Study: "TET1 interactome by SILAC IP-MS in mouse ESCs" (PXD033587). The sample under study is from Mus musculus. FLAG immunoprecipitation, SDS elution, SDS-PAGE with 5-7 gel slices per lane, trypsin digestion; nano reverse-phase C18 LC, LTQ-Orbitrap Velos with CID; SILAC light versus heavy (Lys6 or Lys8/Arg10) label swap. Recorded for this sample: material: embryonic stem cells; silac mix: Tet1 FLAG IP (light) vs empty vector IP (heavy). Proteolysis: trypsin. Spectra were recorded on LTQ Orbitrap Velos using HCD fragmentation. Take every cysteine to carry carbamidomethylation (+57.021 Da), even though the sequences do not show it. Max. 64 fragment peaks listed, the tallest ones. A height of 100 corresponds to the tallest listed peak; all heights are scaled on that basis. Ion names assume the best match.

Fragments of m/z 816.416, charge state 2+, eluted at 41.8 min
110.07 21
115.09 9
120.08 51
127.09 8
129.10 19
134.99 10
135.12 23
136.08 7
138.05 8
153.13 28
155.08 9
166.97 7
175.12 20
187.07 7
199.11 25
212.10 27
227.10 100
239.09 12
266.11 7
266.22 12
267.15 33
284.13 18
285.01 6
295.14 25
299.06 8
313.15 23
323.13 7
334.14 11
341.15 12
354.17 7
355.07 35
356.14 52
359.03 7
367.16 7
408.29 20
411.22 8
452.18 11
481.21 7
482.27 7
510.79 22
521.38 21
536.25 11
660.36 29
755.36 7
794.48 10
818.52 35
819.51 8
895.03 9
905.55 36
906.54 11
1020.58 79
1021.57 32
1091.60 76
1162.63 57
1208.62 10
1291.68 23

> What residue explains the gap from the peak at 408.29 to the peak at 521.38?
gap=113.09; residue=leucine or isoleucine (L/I); residue mass=113.08

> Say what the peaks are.
1091.60 (y11+), 1162.63 (y12+), 356.14 (int(PEE)), 905.55 (y9+), 153.13 (y1+), 212.10 (b3+), 313.15 (a4+), 1291.68 (y13+), 135.12 (y1-H2O+), 521.38 (y5+), 408.29 (y4+), 284.13 (int(GPE)), 341.15 (b4+), 266.22 (y2+), 452.18 (b5-H2O+), 411.22 (int(PAEL)), 266.11 (int(GPE-H2O)), 323.13 (b4-H2O+)

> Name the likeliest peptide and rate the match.
  GGPEEAGESPAELAALK[Label:13C(6)] (99%)

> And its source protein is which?
RE1-silencing transcription factor (Rest, Q8VIG1), residues 880 to 896.

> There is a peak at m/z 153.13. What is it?
The ion y1+ accounts for m/z 153.13: the last residue (K), charge 1+.